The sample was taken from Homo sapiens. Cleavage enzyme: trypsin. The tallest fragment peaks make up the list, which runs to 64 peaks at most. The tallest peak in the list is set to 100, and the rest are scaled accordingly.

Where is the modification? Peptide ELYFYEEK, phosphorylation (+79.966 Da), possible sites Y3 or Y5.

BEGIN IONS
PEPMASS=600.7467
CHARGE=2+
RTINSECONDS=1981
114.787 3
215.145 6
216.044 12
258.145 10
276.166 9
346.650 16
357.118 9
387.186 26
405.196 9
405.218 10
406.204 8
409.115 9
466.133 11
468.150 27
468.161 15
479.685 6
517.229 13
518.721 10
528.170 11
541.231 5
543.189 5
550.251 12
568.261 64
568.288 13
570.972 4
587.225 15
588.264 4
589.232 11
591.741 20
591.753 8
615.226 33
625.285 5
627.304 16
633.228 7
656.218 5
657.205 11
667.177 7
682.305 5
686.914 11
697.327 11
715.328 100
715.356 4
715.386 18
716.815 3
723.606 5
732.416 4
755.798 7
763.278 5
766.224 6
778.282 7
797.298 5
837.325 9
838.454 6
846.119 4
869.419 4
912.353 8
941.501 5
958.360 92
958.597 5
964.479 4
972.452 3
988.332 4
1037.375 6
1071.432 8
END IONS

A fit to y4 at 568.261, b4 at 633.228 and y5 at 715.328 is obtained with Y3 and not with Y5. ELY[Phospho]FYEEK, with Y3 as the site.

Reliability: 0.99
Ion assignments: 715.328 (y5), 958.360 (y6), 568.261 (y4), 615.226 (b4-H2O), 468.150 (b3-H2O), 387.186 (y3-H2O), 591.741 (precursor-H2O++), 550.251 (y4-H2O), 697.327 (y5-H2O), 258.145 (y2-H2O), 357.118 (internal LY[Phospho]), 405.196 (y3), 1071.432 (y7), 633.228 (b4), 778.282 (b5-H2O), 479.685 (y6++)